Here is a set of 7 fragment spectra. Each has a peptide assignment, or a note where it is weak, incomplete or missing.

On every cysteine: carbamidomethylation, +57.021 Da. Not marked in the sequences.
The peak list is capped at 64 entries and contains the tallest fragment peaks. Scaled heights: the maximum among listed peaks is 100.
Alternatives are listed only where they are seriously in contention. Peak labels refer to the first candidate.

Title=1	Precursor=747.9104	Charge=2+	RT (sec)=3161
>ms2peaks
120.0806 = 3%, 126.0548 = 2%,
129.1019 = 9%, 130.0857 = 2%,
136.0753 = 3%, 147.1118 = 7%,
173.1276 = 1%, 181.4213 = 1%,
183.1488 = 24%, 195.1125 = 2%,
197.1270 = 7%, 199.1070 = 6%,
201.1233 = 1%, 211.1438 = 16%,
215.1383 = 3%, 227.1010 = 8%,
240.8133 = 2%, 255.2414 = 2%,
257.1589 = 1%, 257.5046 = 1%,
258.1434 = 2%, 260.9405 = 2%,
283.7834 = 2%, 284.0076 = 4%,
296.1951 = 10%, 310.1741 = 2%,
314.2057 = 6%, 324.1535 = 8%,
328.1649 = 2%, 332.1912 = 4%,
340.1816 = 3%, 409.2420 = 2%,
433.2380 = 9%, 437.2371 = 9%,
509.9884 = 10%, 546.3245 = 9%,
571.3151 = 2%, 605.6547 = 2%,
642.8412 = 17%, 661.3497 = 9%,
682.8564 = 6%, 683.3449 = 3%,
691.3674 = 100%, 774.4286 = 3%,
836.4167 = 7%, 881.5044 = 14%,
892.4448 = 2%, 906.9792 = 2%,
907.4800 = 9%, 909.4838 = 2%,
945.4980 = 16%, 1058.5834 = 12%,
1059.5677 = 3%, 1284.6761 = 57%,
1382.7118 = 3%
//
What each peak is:
129.1019	y(1)-H2O
130.0857	y(1)-NH3
147.1118	y(1)
183.1488	a(2)
195.1125	int PP
197.1270	int LT-H2O
199.1070	int PE-CO
211.1438	b(2)
215.1383	int LT
227.1010	int PE
257.1589	y(2)-H2O
258.1434	y(2)-NH3
324.1535	int PPE
332.1912	y(3)
409.2420	a(4)
433.2380	y(4)
437.2371	b(4)
546.3245	y(5)
642.8412	y(12)²⁺
661.3497	y(6)
682.8564	y(13)-NH3²⁺
691.3674	y(13)²⁺
774.4286	y(7)
945.4980	y(9)
1058.5834	y(10)
1284.6761	y(12)
Top candidate: LPPELGNLDLTGQK (99%)
Elemental formula: C66H111N17O22
Neutral mass: 1493.806 Da
Order taken from the database: P3-E4, G6-N7, G12-Q13

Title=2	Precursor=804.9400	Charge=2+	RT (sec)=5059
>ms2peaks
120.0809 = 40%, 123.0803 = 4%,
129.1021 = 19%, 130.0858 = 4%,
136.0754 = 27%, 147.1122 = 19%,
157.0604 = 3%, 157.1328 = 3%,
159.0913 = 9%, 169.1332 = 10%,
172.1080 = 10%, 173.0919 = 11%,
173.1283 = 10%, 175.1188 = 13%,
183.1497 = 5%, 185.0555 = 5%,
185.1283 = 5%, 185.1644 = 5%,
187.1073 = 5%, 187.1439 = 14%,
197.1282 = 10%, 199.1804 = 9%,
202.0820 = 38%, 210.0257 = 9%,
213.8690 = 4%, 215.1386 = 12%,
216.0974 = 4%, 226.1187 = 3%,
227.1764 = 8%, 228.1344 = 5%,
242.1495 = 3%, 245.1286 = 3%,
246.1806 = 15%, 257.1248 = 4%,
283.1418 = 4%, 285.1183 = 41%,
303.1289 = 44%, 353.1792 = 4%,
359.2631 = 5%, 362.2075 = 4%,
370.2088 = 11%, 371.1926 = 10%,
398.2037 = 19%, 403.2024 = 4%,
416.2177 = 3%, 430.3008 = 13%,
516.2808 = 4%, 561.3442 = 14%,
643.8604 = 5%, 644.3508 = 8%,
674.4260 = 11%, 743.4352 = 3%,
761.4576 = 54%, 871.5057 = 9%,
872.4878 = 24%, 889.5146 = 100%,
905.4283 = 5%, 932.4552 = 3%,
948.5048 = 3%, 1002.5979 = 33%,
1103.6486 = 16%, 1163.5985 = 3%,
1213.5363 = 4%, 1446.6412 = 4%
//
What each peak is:
129.1021	y(1)-H2O
130.0858	y(1)-NH3
136.0754	Imm-Y
147.1122	y(1)
157.1328	int AI-CO
185.1283	int AI
187.1439	int TI-CO
197.1282	int TI-H2O
202.0820	int SN
215.1386	int TI
216.0974	int NT
242.1495	int IQ
246.1806	y(2)
285.1183	int SNT-H2O
303.1289	int SNT
359.2631	y(3)
403.2024	int SIMA
430.3008	y(4)
561.3442	y(5)
643.8604	y(12)-H2O²⁺
644.3508	y(12)-NH3²⁺
674.4260	y(6)
761.4576	y(7)
871.5057	y(8)-H2O
872.4878	y(8)-NH3
889.5146	y(8)
1002.5979	y(9)
1103.6486	y(10)
Top candidate: (ac)-VYSNTIQSIMAIVK (90%)
Elemental formula: C72H121N17O22S
Neutral mass: 1607.865 Da
Order taken from the database: V1-N4

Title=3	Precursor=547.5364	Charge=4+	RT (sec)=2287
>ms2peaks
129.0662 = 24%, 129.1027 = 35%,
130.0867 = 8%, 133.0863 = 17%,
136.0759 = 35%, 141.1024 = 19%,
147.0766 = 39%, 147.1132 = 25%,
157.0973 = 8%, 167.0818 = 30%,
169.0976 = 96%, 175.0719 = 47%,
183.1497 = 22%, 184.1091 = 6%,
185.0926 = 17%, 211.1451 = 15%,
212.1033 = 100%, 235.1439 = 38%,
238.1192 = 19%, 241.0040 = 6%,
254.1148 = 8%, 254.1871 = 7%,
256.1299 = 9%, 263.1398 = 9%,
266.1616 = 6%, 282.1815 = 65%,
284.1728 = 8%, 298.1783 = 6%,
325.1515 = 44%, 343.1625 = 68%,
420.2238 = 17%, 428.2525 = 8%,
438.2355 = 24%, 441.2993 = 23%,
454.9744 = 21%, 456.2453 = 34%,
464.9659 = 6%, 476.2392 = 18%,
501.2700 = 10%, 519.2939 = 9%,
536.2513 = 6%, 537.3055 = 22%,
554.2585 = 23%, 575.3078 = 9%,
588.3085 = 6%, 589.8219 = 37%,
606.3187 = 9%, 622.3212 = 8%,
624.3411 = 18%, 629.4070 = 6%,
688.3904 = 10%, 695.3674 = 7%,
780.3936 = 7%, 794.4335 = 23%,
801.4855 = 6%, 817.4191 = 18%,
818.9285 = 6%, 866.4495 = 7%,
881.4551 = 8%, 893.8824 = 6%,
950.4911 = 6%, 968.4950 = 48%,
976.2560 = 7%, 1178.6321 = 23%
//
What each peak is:
129.1027	y(1)-H2O
130.0867	y(1)-NH3
136.0759	Imm-Y
147.0766	a(2)
147.1132	y(1)
175.0719	b(2)
238.1192	int SPA-H2O
254.1148	b(3)-H2O
256.1299	int SPA
266.1616	y(2)-H2O
282.1815	int PAI
284.1728	y(2)
298.1783	int IPS
325.1515	b(4)-H2O
343.1625	b(4)
428.2525	a(5)
438.2355	b(5)-H2O
456.2453	b(5)
476.2392	y(8)-NH3²⁺
537.3055	int PAIPSA
554.2585	int PSASPN
589.8219	y(10)²⁺
622.3212	b(7)-H2O
695.3674	y(12)²⁺
780.3936	b(9)-H2O
794.4335	y(6)
866.4495	y(16)²⁺
881.4551	y(7)
950.4911	y(8)-H2O
968.4950	y(8)
1178.6321	y(10)
Top candidate: SSPAIPSASPNPLSSPHLYHK (99%)
Elemental formula: C98H151N27O30
Neutral mass: 2186.116 Da
Order taken from the database: P3-A4, P6-S9, P10-N11, P12-L13, P16-Y19

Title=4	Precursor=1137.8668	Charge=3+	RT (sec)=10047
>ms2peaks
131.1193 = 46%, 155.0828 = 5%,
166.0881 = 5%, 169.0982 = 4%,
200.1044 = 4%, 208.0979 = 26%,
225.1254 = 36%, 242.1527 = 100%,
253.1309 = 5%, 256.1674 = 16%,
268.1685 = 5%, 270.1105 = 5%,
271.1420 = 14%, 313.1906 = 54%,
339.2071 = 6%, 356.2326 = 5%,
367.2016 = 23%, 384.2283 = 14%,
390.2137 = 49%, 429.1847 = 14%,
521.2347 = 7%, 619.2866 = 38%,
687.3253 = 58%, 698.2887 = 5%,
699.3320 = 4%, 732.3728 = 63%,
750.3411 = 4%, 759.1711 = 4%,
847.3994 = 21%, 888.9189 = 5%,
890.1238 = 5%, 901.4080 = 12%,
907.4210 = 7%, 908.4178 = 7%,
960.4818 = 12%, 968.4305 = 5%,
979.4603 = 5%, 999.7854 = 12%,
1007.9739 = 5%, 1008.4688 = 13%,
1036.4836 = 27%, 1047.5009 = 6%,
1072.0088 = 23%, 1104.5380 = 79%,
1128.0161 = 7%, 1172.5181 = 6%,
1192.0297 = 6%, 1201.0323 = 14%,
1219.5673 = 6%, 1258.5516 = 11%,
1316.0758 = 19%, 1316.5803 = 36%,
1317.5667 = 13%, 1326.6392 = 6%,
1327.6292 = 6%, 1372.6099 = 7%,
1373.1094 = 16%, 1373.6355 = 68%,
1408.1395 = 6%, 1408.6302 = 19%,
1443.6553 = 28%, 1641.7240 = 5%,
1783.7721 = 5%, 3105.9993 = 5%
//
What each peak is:
256.1674	int AAL
271.1420	int QAA
313.1906	int LQA
384.2283	int LQAA
390.2137	y(4)
429.1847	int PAME
619.2866	y(7)
732.3728	y(8)
847.3994	y(9)
960.4818	y(10)
1104.5380	y(12)
Top candidate: ERLQAALDDEEAGGRPAMEPGNGSLDLGGDSAGR (60%)
Neutral mass: 3410.579 Da

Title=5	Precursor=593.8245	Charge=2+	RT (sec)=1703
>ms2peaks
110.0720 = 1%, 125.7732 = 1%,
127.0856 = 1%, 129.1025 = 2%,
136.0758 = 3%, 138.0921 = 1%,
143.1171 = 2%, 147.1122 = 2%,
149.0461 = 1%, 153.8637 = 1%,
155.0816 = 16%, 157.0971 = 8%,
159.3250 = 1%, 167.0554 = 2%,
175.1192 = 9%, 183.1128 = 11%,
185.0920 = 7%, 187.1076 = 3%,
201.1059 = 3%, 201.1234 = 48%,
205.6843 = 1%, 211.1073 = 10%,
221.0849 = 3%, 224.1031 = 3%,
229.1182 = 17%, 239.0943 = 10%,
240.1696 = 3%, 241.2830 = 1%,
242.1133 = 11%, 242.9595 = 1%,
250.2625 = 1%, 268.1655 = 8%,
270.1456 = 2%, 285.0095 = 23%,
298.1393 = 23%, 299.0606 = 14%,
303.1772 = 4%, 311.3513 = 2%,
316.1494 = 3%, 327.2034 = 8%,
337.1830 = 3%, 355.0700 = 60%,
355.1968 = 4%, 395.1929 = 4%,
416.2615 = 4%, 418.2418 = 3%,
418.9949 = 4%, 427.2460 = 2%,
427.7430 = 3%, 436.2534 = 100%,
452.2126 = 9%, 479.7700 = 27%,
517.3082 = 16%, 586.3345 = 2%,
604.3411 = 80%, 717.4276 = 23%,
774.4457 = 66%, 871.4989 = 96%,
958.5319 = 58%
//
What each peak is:
127.0856	int PG-CO
155.0816	int PG
157.0971	int SP-CO
175.1192	y(1)
185.0920	int SP
187.1076	int VS
201.1234	a(2)
211.1073	b(2)-H2O
224.1031	int SPG-H2O
229.1182	b(2)
242.1133	int SPG
268.1655	int PGL
298.1393	b(3)-H2O
303.1772	y(2)
316.1494	b(3)
355.1968	int SPGL
395.1929	b(4)-H2O
416.2615	y(3)
427.2460	y(8)-H2O²⁺
427.7430	y(8)-NH3²⁺
436.2534	y(8)²⁺
452.2126	b(5)-H2O
479.7700	y(9)²⁺
517.3082	y(4)
586.3345	y(5)-H2O
604.3411	y(5)
717.4276	y(6)
774.4457	y(7)
871.4989	y(8)
958.5319	y(9)
Top candidate: EVSPGLSTLQR (99%)
Elemental formula: C50H87N15O18
Neutral mass: 1185.634 Da
Order taken from the database: E1-V2

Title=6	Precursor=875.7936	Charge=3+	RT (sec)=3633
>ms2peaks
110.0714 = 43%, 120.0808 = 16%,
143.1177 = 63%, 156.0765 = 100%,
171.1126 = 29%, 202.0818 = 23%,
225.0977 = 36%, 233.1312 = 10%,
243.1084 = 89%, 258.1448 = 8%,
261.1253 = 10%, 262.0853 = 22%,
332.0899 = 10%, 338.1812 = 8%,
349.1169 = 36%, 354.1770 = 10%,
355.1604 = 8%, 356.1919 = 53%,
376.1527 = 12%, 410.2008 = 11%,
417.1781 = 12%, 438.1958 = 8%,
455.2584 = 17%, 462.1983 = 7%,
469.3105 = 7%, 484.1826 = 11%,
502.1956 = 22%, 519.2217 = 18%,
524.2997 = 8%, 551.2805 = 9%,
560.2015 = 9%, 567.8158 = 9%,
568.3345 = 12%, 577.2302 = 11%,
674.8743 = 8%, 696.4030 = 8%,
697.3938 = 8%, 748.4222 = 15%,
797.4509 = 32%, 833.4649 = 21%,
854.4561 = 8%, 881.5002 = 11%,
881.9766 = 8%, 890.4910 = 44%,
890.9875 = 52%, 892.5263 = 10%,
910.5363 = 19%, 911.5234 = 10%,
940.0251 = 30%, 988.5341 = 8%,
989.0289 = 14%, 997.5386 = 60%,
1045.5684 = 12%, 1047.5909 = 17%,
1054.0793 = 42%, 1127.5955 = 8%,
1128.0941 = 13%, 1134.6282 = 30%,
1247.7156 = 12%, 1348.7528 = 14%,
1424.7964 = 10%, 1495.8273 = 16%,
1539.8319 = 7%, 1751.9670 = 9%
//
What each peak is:
110.0714	Imm-H
120.0808	Imm-F
143.1177	a(2)
156.0765	y(1)
171.1126	b(2)
202.0818	int SN
225.0977	y(2)-H2O
233.1312	int M(ox)L-CO
243.1084	y(2)
258.1448	b(3)
261.1253	int M(ox)L
262.0853	int NM(ox)
338.1812	y(3)-H2O
349.1169	int SNM(ox)
354.1770	b(4)-H2O
355.1604	b(4)-NH3
356.1919	y(3)
376.1527	int M(ox)LD
455.2584	y(4)
462.1983	int ISNM(ox)
502.1956	b(5)-NH3
519.2217	b(5)
524.2997	y(9)²⁺
567.8158	y(10)²⁺
696.4030	y(6)
748.4222	y(13)²⁺
797.4509	y(7)
833.4649	y(15)²⁺
854.4561	precursor-CH4SO³⁺
881.9766	y(16)-NH3²⁺
890.4910	y(16)²⁺
890.9875	y(16)²⁺ M+1
892.5263	y(8)-H2O
910.5363	y(8)
940.0251	y(17)²⁺
988.5341	y(18)-H2O²⁺
989.0289	y(18)-NH3²⁺
997.5386	y(18)²⁺
1045.5684	y(19)-NH3²⁺
1047.5909	y(9)
1054.0793	y(19)²⁺
1127.5955	y(20)²⁺
1128.0941	y(20)²⁺ M+1
1134.6282	y(10)
1247.7156	y(11)
1348.7528	y(12)
1495.8273	y(13)
Top candidate: GISNM(ox)LDVNGLFTLSHITQLVLSH (99%)
Elemental formula: C116H189N31O36S
Neutral mass: 2624.359 Da
Order taken from the database: G1-I2, G10-L11, Q19-L20

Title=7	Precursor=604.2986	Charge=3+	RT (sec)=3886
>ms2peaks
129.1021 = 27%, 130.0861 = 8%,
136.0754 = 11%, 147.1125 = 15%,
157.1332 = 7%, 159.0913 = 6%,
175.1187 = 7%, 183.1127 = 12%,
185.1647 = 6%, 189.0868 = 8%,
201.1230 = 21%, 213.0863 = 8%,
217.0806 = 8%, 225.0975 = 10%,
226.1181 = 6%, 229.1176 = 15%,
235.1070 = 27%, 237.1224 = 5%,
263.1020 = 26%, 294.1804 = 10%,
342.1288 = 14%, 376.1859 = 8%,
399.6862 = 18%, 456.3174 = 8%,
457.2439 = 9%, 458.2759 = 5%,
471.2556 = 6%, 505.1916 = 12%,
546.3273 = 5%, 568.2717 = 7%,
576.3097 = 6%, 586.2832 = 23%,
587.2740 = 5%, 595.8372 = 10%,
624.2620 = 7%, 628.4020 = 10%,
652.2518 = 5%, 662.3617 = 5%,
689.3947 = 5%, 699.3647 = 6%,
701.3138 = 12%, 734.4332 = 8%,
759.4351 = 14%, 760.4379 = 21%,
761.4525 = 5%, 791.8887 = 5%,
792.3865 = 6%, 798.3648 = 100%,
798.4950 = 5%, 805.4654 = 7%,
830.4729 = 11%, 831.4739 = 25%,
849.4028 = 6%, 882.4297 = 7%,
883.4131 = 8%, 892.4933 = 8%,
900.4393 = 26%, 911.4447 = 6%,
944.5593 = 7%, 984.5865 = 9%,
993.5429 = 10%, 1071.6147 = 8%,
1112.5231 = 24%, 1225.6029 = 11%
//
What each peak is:
129.1021	y(1)-H2O
130.0861	y(1)-NH3
136.0754	Imm-Y
147.1125	y(1)
201.1230	a(2)
213.0863	int PD
229.1176	b(2)
294.1804	y(2)
342.1288	int PDE
399.6862	y(6)²⁺
457.2439	y(3)
471.2556	int NN(deam)KI
505.1916	int PDEY
568.2717	b(5)-H2O
586.2832	b(5)
699.3647	b(6)
701.3138	y(5)
791.8887	y(13)²⁺
792.3865	y(13)²⁺ M+1
798.3648	y(6)
849.4028	y(14)²⁺
882.4297	b(8)-H2O
883.4131	b(8)-NH3
900.4393	b(8)
911.4447	y(7)
1112.5231	y(9)
1225.6029	b(11)
Top candidate: LDNN(deam)KISNIPDEYFK (50%); else LDN(deam)NKISNIPDEYFK (45%)
Positional isomers that this scan does not fully resolve.
Neutral mass: 1809.874 Da

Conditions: The sample under study is from Homo sapiens. Fragmented by HCD.